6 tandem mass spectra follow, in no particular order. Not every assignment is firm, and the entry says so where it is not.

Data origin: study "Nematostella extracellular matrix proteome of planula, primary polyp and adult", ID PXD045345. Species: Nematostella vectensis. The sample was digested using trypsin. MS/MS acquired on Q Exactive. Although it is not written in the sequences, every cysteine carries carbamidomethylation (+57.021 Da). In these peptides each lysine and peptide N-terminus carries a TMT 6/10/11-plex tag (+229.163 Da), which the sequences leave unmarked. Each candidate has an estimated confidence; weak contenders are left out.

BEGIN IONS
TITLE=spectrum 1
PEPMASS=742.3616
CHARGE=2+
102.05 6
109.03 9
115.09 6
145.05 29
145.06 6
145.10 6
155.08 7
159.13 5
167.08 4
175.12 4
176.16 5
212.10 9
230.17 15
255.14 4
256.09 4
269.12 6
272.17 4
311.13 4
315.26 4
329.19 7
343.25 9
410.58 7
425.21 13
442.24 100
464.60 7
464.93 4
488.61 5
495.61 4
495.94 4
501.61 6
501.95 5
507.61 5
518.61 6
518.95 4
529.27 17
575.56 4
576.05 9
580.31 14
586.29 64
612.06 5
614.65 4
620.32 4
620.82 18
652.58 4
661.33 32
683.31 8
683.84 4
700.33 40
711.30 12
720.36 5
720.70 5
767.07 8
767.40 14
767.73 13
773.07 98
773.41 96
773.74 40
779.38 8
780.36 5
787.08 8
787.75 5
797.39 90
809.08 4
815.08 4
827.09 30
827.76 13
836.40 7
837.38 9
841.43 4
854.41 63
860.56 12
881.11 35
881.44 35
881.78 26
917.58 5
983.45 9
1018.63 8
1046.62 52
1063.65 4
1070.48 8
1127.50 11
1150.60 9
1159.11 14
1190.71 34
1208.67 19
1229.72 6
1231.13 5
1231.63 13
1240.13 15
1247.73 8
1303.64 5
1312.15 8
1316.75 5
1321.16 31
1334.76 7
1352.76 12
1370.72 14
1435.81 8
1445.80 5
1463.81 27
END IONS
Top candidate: no peptide assigned

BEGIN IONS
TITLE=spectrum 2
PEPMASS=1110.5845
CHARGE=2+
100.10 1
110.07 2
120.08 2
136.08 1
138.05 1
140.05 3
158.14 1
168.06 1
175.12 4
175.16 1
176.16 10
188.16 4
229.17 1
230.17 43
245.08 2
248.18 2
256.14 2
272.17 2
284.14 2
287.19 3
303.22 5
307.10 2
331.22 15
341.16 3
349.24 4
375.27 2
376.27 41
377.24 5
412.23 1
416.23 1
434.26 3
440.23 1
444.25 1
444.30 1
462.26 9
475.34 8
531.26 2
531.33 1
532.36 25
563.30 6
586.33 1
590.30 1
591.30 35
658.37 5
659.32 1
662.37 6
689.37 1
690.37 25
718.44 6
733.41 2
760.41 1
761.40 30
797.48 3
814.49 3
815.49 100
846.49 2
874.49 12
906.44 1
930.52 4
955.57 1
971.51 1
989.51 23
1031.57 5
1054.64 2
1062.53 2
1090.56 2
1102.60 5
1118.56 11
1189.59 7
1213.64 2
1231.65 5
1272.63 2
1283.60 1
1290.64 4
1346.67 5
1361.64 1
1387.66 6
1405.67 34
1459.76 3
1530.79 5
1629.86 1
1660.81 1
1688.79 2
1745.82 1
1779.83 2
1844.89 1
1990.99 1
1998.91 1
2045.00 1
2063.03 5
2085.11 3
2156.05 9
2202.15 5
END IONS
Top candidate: no reliable match

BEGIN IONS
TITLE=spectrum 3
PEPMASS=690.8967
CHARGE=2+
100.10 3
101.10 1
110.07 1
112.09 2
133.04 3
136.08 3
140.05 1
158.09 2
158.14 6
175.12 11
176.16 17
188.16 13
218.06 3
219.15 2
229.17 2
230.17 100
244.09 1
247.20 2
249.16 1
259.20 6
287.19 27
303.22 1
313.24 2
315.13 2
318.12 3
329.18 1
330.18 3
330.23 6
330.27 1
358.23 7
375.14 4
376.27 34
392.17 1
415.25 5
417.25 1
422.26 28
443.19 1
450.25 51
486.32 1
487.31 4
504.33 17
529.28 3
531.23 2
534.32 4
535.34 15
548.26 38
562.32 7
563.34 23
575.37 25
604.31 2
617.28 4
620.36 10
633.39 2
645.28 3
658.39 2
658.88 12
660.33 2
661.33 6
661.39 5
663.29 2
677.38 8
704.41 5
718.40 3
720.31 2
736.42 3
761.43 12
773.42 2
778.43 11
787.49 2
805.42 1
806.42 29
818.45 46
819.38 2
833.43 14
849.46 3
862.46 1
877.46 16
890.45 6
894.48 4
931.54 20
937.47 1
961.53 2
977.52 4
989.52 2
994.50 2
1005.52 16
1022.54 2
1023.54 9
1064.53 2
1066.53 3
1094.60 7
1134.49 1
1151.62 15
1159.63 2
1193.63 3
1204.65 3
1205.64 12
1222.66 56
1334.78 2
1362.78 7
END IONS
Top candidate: none found

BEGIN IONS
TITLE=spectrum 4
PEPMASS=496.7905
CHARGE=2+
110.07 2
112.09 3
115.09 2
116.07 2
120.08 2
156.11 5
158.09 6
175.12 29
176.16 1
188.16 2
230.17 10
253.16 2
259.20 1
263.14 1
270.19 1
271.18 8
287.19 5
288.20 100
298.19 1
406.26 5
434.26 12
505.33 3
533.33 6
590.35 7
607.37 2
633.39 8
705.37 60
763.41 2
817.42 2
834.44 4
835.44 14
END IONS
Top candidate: GFVGDIR [0.90]
Calculated monoisotopic mass: 991.5654 Da
Explained intensity: 84%
Fragment ions:
175.12,y1+
288.20,y2+
287.19,b1+
434.26,b2+
533.33,b3+
590.35,b4+
705.37,b5+
158.09,y1-NH3+
270.19,y2-H2O+
271.18,y2-NH3+
259.20,a1+
406.26,a2+
505.33,a3+
112.09,immonium R-NH3
120.08,immonium F
230.17,tag ion

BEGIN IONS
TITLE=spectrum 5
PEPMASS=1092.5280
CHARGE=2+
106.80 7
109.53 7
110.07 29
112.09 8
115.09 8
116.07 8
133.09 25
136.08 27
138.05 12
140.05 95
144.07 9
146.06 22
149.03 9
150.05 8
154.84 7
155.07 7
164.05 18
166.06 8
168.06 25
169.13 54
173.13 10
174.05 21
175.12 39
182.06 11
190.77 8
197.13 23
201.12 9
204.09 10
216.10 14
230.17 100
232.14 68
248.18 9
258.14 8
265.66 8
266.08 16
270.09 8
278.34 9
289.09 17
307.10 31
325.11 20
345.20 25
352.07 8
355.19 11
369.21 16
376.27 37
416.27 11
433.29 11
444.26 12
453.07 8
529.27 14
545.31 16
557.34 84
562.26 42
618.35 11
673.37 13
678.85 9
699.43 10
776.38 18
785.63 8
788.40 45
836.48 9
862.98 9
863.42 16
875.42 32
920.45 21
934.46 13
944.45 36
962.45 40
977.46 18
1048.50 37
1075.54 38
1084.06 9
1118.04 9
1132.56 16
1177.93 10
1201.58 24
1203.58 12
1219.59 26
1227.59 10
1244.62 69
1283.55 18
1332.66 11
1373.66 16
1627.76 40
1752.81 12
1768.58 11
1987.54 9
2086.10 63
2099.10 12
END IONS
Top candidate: none found

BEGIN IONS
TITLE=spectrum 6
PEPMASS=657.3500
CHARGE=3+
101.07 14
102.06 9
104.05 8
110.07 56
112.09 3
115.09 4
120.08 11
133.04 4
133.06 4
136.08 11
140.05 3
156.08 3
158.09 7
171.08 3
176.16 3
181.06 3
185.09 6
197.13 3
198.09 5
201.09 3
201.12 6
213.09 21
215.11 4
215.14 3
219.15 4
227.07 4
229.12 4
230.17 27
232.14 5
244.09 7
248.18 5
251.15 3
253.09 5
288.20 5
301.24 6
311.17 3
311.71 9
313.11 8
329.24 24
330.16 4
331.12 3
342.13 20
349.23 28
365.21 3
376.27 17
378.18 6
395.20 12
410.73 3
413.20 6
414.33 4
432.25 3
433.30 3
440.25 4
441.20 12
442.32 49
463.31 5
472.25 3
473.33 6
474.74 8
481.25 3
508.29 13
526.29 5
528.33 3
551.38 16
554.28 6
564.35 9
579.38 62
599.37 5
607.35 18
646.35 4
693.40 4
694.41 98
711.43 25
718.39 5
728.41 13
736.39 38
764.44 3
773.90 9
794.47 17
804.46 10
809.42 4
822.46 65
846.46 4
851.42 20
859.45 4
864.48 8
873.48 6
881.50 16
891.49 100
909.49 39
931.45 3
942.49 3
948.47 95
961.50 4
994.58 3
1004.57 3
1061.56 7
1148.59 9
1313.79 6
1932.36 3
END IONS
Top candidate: VLHDQSLPDEVLYGR [0.90]
Calculated monoisotopic mass: 1969.0472 Da
Explained intensity: 77%
Fragment ions:
232.14,y2+
395.20,y3+
508.29,y4+
607.35,y5+
736.39,y6+
851.42,y7+
948.47,y8+
474.74,y8++
1061.56,y9+
1148.59,y10+
329.24,b1+
442.32,b2+
579.38,b3+
694.41,b4+
822.46,b5+
909.49,b6+
158.09,y1-NH3+
215.11,y2-NH3+
378.18,y3-NH3+
718.39,y6-H2O+
931.45,y8-NH3+
804.46,b5-H2O+
891.49,b6-H2O+
1004.57,b7-H2O+
301.24,a1+
414.33,a2+
551.38,a3+
794.47,a5+
881.50,a6+
185.09,int. PD-CO
201.12,int. SL
213.09,int. PD
229.12,int. EV
244.09,int. DQ
251.15,int. LH
253.09,int. HD
313.11,int. DQS-H2O
331.12,int. DQS
342.13,int. PDE
413.20,int. SLPD
441.20,int. PDEV
554.28,int. PDEVL
101.07,immonium Q
102.06,immonium E
110.07,immonium H
112.09,immonium R-NH3
136.08,immonium Y
230.17,tag ion